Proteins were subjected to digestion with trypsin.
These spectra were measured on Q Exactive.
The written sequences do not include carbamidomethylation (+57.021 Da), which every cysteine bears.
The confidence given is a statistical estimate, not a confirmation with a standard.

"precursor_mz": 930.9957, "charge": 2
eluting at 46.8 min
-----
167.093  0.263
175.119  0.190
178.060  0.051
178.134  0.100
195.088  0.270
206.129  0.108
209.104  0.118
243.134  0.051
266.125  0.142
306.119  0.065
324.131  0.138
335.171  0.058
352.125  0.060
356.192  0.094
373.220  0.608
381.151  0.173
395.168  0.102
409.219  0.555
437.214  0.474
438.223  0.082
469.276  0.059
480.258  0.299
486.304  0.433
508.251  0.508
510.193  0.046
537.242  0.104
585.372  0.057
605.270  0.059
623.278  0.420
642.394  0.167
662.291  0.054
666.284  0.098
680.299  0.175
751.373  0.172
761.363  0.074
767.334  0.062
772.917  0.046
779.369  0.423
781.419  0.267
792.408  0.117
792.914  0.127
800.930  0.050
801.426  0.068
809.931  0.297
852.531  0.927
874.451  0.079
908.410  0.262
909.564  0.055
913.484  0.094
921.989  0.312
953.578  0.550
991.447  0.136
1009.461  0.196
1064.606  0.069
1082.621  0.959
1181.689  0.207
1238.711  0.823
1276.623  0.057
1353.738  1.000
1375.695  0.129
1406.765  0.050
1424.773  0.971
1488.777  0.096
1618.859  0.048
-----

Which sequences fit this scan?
{"LEGHADGVETPLGVLPTR": "99%"}

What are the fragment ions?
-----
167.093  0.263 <internal-GH-CO>
175.119  0.190 <y1>
178.060  0.051 <?>
178.134  0.100 <?>
195.088  0.270 <internal-GH>
206.129  0.108 <?>
209.104  0.118 <internal-HA>
243.134  0.051 <b2>
266.125  0.142 <internal-GHA>
306.119  0.065 <internal-EGH-H2O>
324.131  0.138 <internal-EGH>
335.171  0.058 <?>
352.125  0.060 <?>
356.192  0.094 <y3-NH3>
373.220  0.608 <y3>
381.151  0.173 <internal-GHAD>
395.168  0.102 <internal-EGHA>
409.219  0.555 <a4>
437.214  0.474 <b4>
438.223  0.082 <?>
469.276  0.059 <y4-NH3>
480.258  0.299 <a5>
486.304  0.433 <y4>
508.251  0.508 <b5>
510.193  0.046 <?>
537.242  0.104 <?>
585.372  0.057 <y5>
605.270  0.059 <b6-H2O>
623.278  0.420 <b6>
642.394  0.167 <y6>
662.291  0.054 <b7-H2O>
666.284  0.098 <?>
680.299  0.175 <b7>
751.373  0.172 <a8>
761.363  0.074 <b8-H2O>
767.334  0.062 <?>
772.917  0.046 <?>
779.369  0.423 <b8>
781.419  0.267 <y15^2>
792.408  0.117 <?>
792.914  0.127 <?>
800.930  0.050 <y16-H2O^2>
801.426  0.068 <y16-H2O^2 M+1>
809.931  0.297 <y16^2>
852.531  0.927 <y8>
874.451  0.079 <y17^2>
908.410  0.262 <b9>
909.564  0.055 <?>
913.484  0.094 <?>
921.989  0.312 <precursor-H2O^2>
953.578  0.550 <y9>
991.447  0.136 <b10-H2O>
1009.461  0.196 <b10>
1064.606  0.069 <y10-H2O>
1082.621  0.959 <y10>
1181.689  0.207 <y11>
1238.711  0.823 <y12>
1276.623  0.057 <b13>
1353.738  1.000 <y13>
1375.695  0.129 <b14>
1406.765  0.050 <y14-H2O>
1424.773  0.971 <y14>
1488.777  0.096 <b15>
1618.859  0.048 <y16>
-----

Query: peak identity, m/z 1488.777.
The peak at m/z 1488.777 belongs to b15, i.e. the first 15 residues (LEGHADGVETPLGVL), charge 1+.

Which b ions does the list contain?
b2, b4, b5, b6, b7, b8, b9, b10, b13, b14 and b15.